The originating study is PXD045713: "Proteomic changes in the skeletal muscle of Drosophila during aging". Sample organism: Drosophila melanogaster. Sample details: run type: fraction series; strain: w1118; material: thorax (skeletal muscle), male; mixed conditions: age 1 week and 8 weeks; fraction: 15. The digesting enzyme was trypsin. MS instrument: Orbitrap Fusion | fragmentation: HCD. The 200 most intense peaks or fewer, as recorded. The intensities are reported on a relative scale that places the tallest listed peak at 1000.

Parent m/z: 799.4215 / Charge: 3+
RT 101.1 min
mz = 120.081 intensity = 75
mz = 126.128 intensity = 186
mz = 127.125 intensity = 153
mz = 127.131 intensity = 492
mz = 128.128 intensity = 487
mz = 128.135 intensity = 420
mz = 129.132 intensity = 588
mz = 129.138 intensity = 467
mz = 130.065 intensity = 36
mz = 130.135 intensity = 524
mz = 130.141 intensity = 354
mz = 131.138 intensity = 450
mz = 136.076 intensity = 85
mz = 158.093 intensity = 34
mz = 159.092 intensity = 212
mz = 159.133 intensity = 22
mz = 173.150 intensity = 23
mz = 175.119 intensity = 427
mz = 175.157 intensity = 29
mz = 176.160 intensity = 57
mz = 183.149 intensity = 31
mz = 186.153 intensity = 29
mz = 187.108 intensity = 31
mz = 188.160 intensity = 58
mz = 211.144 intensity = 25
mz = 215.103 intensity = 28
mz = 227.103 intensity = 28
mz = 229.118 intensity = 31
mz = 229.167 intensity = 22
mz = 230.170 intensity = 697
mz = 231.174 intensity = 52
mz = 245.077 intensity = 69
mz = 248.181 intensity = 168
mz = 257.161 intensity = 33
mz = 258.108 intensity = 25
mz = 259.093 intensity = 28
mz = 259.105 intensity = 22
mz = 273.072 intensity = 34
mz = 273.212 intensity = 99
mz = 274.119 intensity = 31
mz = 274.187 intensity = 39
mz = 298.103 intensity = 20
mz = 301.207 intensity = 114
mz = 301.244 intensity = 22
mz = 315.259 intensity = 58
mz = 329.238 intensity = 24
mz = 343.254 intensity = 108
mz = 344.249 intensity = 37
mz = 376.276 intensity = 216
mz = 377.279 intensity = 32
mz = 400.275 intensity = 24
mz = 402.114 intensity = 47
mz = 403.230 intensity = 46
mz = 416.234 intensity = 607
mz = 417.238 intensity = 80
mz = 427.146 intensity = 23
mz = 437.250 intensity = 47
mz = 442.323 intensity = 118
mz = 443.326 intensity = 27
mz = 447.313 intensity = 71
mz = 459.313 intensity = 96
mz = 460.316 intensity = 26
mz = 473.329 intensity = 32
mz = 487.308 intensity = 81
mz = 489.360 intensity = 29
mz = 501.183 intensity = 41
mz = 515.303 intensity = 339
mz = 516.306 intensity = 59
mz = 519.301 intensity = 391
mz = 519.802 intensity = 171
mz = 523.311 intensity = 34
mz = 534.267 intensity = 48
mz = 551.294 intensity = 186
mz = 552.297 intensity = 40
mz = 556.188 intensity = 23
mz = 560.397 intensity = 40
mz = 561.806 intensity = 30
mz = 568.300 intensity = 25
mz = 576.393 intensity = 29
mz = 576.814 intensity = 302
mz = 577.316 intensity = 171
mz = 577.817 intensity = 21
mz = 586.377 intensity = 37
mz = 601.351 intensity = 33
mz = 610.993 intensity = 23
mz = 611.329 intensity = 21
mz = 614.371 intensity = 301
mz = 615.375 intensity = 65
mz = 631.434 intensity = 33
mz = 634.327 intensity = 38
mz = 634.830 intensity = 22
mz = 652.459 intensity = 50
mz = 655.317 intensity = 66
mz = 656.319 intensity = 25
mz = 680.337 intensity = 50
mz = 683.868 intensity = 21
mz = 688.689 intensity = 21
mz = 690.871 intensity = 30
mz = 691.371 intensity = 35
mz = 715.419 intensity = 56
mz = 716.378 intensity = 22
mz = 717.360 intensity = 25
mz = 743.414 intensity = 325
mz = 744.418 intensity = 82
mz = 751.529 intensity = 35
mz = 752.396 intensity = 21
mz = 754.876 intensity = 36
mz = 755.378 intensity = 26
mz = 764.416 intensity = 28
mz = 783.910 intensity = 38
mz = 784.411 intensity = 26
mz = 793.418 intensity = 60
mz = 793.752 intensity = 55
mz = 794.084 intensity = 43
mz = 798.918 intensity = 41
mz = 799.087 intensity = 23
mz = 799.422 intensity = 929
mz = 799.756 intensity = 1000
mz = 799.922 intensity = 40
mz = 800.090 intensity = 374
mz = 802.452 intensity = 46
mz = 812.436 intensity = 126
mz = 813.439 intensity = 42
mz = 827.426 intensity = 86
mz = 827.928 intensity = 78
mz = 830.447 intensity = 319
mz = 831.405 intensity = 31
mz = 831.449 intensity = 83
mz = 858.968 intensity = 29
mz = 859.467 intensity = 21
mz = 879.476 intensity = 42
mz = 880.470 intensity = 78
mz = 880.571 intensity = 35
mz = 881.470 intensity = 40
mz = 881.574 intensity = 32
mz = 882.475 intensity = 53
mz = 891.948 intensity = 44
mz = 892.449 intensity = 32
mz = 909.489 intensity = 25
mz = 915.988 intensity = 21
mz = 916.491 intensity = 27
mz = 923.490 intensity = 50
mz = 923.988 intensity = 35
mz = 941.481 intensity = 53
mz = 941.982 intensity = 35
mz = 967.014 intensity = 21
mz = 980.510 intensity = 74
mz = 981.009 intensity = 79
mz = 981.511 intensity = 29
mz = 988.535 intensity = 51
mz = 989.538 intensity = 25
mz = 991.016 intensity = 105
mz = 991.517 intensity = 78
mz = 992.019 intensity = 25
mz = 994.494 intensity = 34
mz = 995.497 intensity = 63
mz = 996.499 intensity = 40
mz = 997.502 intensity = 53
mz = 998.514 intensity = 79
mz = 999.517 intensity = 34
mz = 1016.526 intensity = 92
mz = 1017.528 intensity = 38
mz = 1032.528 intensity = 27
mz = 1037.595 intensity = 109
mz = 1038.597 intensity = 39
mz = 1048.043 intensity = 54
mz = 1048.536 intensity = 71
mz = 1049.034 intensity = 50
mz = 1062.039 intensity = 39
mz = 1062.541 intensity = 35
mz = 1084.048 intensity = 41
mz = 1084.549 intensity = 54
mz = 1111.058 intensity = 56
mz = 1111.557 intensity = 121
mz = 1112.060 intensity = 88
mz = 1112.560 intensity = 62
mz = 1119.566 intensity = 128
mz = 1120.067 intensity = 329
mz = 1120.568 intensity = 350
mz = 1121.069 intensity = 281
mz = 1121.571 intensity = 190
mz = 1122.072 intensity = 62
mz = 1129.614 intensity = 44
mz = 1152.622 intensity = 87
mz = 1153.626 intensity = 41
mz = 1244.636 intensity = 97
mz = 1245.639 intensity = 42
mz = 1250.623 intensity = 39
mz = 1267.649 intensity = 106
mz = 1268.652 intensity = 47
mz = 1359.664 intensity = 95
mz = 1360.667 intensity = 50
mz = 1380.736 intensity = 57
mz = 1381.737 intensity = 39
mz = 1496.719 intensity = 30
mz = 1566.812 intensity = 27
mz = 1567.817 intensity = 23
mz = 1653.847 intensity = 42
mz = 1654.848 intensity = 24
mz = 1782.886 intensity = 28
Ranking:
1) (tmt)-ADVVESWIDDK(tmt)ENYVR, probability 0.99
Mods: a TMT 6/10/11-plex tag on the N-terminus and a TMT 6/10/11-plex tag on K11
Chemical formula: C101[13C]8H168N24[15N]2O34
Share of listed intensity explained: 75%
Cleavages seen: 15 of 15
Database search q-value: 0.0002
Taxon: Drosophila melanogaster
Measured neutral mass: 2395.243 Da
What each peak is: 175.12 -> y1; 274.19 -> y2; 437.25 -> y3; 551.29 -> y4; 680.34 -> y5; 1037.60 -> y6; 519.30 -> y6++; 1152.62 -> y7; 576.81 -> y7++; 1267.65 -> y8; 634.33 -> y8++; 1380.74 -> y9; 690.87 -> y9++; 1566.81 -> y10; 783.91 -> y10++; 1653.85 -> y11; 827.43 -> y11++; 1782.89 -> y12; 891.95 -> y12++; 941.48 -> y13++; 991.02 -> y14++; 301.21 -> b1; 416.23 -> b2; 515.30 -> b3; 614.37 -> b4; 743.41 -> b5; 830.45 -> b6; 1016.53 -> b7; 1129.61 -> b8; 1244.64 -> b9; 1359.66 -> b10; 858.97 -> b11++; 923.49 -> b12++; 980.51 -> b13++; 1062.04 -> b14++; 158.09 -> y1-NH3; 257.16 -> y2-NH3; 534.27 -> y4-NH3; 568.30 -> y7-NH3++; 1250.62 -> y8-NH3; 812.44 -> b6-H2O; 998.51 -> b7-H2O; 273.21 -> a1; 487.31 -> a3; 586.38 -> a4; 715.42 -> a5; 802.45 -> a6; 988.54 -> a7; 793.42 -> precursor-H2O+++; 799.42 -> precursor+++; 187.11 -> internal DV-CO; 215.10 -> internal DV; 229.12 -> internal VE; 274.12 -> internal SW; 601.35 -> internal K(tmt)EN; 716.38 -> internal DK(tmt)EN; 717.36 -> internal DDK(tmt)E; 764.42 -> internal K(tmt)ENY; 136.08 -> Y immonium; 159.09 -> W immonium; 230.17 -> cleaved tag; 126.13 -> reporter; 127.13 -> reporter; 127.13 -> reporter; 128.13 -> reporter; 128.14 -> reporter; 129.13 -> reporter; 129.14 -> reporter; 130.14 -> reporter; 130.14 -> reporter; 131.14 -> reporter; 231.17 -> cleaved tag M+1; 417.24 -> b2 M+1; 516.31 -> b3 M+1; 519.80 -> y6++ M+1; 552.30 -> y4 M+1; 577.32 -> y7++ M+1; 577.82 -> y7++ M+2; 615.38 -> b4 M+1; 634.83 -> y8++ M+1; 691.37 -> y9++ M+1; 744.42 -> b5 M+1; 784.41 -> y10++ M+1; 793.75 -> precursor-H2O+++ M+1; 794.08 -> precursor-H2O+++ M+2; 799.76 -> precursor+++ M+1; 800.09 -> precursor+++ M+2; 813.44 -> b6-H2O M+1; 827.93 -> y11++ M+1; 831.45 -> b6 M+1; 859.47 -> b11++ M+1; 892.45 -> y12++ M+1; 923.99 -> b12++ M+1; 941.98 -> y13++ M+1; 981.01 -> b13++ M+1; 981.51 -> b13++ M+2; 989.54 -> a7 M+1; 991.52 -> y14++ M+1; 992.02 -> y14++ M+2; 999.52 -> b7-H2O M+1; 1017.53 -> b7 M+1; 1038.60 -> y6 M+1; 1062.54 -> b14++ M+1; 1153.63 -> y7 M+1; 1245.64 -> b9 M+1; 1268.65 -> y8 M+1; 1360.67 -> b10 M+1; 1381.74 -> y9 M+1; 1567.82 -> y10 M+1; 1654.85 -> y11 M+1